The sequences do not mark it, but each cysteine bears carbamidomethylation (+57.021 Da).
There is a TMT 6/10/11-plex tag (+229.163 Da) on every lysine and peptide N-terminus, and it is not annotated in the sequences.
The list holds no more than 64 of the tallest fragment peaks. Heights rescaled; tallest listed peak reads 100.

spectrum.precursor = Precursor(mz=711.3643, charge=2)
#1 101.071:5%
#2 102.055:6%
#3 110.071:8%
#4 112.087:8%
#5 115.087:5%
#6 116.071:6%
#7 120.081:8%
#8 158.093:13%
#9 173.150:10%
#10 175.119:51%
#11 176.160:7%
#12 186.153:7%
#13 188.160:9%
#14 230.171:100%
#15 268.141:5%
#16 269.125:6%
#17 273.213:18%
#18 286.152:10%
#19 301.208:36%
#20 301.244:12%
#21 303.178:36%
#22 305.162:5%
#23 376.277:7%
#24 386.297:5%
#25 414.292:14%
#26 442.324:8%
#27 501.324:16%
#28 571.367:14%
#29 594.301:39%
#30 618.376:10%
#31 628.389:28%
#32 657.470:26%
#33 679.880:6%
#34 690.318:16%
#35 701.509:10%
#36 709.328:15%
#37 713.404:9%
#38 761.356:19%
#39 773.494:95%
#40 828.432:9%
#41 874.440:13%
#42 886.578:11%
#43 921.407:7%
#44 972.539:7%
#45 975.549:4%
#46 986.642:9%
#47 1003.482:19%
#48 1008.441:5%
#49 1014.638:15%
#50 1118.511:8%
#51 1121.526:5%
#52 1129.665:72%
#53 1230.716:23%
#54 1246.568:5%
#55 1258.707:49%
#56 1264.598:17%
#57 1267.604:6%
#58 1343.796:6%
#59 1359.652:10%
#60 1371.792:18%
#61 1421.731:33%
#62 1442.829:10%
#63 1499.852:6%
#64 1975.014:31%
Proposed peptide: ALSPDDGTNFR (confidence 99%)
Elemental formula: C58[13C]4H97N16[15N]O21
Monoisotopic mass: 1420.7149 Da
Mass error: -0.6 ppm
Share of listed intensity explained: 36%
Source protein: UDP-N-acetylglucosamine--peptide N-acetylglucosaminyltransferase 110 kDa subunit (OGT, O15294)
Measured neutral mass: 1420.714 Da
Termini: one end was not made by the enzyme
Order taken from the database: P4-D5, G7-F10
Explained peaks: [(112.09, "imm. R-NH3"), (120.08, "imm. F"), (158.09, "y1-NH3"), (175.12, "y1"), (230.17, "cleaved tag"), (273.21, "a1"), (301.21, "b1"), (305.16, "y2-NH3"), (386.30, "a2"), (414.29, "b2"), (501.32, "b3"), (594.30, "y5"), (709.33, "y6"), (713.40, "b5"), (828.43, "b6"), (921.41, "y8"), (1008.44, "y9"), (1121.53, "y10"), (1421.73, "p")]

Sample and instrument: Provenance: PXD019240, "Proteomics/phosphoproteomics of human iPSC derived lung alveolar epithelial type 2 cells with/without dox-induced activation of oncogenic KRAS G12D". This one is from Homo sapiens. Recorded for this sample: strain: iPSC line with NKX2-1 GFP and SFTPC tdTomato reporters; material: iPSC-derived alveolar epithelial type 2 cells; genotype: doxycycline-inducible KRAS G12D in AAVS1; extract: whole proteome; tmt mix: doxycycline vs vehicle. Digestion enzyme: trypsin. Instrument: Q Exactive HF-X. Fragments with a clear isotope pattern were recalculated as singly charged ions.